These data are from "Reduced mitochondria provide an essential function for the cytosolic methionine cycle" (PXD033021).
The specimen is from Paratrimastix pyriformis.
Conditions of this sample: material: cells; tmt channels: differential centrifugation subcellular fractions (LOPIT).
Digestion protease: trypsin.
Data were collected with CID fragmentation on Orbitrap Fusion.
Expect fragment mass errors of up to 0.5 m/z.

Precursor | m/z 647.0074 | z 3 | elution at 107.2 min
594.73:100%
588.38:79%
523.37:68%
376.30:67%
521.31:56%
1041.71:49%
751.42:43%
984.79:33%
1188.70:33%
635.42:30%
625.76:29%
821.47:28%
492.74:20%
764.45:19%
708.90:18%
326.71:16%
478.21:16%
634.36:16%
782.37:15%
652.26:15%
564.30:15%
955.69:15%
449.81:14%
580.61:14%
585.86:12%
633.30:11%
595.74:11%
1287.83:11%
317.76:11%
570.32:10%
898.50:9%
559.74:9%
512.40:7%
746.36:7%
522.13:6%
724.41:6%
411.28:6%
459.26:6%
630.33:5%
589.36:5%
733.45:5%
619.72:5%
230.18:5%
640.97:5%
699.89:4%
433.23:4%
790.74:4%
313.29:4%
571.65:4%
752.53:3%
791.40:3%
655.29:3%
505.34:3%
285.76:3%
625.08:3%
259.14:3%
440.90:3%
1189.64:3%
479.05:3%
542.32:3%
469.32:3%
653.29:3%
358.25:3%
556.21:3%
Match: (tmt)-GNYSLGYGFVEM(ox)K(tmt) (99%)
Elemental formula: C83[13C]8H137N17[15N]2O25S; Precursor error: +2.1 ppm; Matched intensity: 80%; Bond coverage: 9 of 12; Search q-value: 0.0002; Organism: Paratrimastix pyriformis
Peak assignments: 259.14 = a1; 358.25 = y1-H2O; 376.30 = y1; 411.28 = b6++; 449.81 = y5++; 469.32 = y6-H2O++; 478.21 = y6++; 492.74 = b7++; 505.34 = y2-H2O; 512.40 = b8-H2O++; 521.31 = b8++; 523.37 = y2; 559.74 = y7++; 564.30 = b3; 585.86 = b9-H2O++; 588.38 = y8++; 594.73 = b9++; 633.30 = b4-H2O; 634.36 = b4-NH3 or y3-H2O; 635.42 = b10-H2O++ or y3-NH3; 652.26 = y3; 653.29 = y3 isotope; 699.89 = b11-H2O++; 708.90 = b11++; 733.45 = y4-H2O; 746.36 = b5-H2O; 751.42 = y4; 752.53 = y4 isotope; 764.45 = b5; 782.37 = b12++; 821.47 = b6; 898.50 = y5; 955.69 = y6; 1041.71 = b8; 1188.70 = b9; 1189.64 = b9 isotope; 1287.83 = b10